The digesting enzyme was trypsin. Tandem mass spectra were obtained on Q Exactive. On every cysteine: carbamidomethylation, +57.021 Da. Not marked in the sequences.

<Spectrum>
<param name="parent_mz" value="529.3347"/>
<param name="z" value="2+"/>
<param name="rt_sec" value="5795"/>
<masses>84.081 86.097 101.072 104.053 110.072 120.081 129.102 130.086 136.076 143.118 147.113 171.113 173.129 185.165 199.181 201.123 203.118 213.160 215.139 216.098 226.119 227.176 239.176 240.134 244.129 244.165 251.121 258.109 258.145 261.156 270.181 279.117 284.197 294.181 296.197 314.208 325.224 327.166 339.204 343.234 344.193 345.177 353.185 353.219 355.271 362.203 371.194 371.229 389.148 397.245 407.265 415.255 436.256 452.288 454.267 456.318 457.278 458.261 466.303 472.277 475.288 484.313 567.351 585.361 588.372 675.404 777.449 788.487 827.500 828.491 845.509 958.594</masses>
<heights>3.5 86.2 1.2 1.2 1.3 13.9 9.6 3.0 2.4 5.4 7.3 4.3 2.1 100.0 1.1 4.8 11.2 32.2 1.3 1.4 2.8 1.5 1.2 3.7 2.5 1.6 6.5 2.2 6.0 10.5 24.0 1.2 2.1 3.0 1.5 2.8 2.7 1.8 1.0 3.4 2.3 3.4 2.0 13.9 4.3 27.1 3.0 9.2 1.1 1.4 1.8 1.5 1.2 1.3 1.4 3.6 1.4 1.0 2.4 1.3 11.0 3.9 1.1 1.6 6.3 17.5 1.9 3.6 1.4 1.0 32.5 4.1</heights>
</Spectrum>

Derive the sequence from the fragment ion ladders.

From precursor m/z 529.3347 and charge 2+, the neutral mass comes to 1056.655 Da.

Take water plus a proton (19.018) as the start and read the y series from the C-terminus:
y1 147.113: +128.095 = K
y2 261.156: +114.043 = N
y3 362.203: +101.047 = T
y4 475.288: +113.085 = L/I
y5 588.372: +113.084 = L/I
y6 675.404: +87.032 = S
y7 788.487: +113.083 = L/I
y8 845.509: +57.022 = G
y9 958.594: +113.085 = L/I
Remainder from the last y ion to MH+: 99.07 = V

The b-ion series, read from the N-terminus, with a start of 1.007 (one proton):
b2 213.160: +212.153 = a mass that would fit L/I + V
b3 270.181: +57.021 = G

VLGLSLITNK is the matched peptide, and its calculated mass is 1056.654 Da. The masses do not tell L from I, so that choice is not read from the ladders.

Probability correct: 0.99
Peak identities: [(147.11, "y1+"), (261.16, "y2+"), (362.20, "y3+"), (475.29, "y4+"), (588.37, "y5+"), (675.40, "y6+"), (788.49, "y7+"), (845.51, "y8+"), (958.59, "y9+"), (213.16, "b2+"), (270.18, "b3+"), (129.10, "y1-H2O+"), (130.09, "y1-NH3+"), (244.13, "y2-NH3+"), (344.19, "y3-H2O+"), (345.18, "y3-NH3+"), (457.28, "y4-H2O+"), (458.26, "y4-NH3+"), (827.50, "y8-H2O+"), (828.49, "y8-NH3+"), (452.29, "b5-H2O+"), (185.17, "a2+"), (143.12, "int LG-CO"), (171.11, "int LG"), (173.13, "int LS-CO"), (199.18, "int LI-CO"), (201.12, "int LS"), (215.14, "int IT"), (216.10, "int TN"), (227.18, "int LI"), (240.13, "int GLS-H2O"), (258.15, "int GLS"), (284.20, "int LGL"), (296.20, "int LSL-H2O"), (314.21, "int LSL"), (371.23, "int LGLS"), (415.26, "int SLIT"), (84.08, "imm. K-NH3"), (86.10, "imm. L/I")]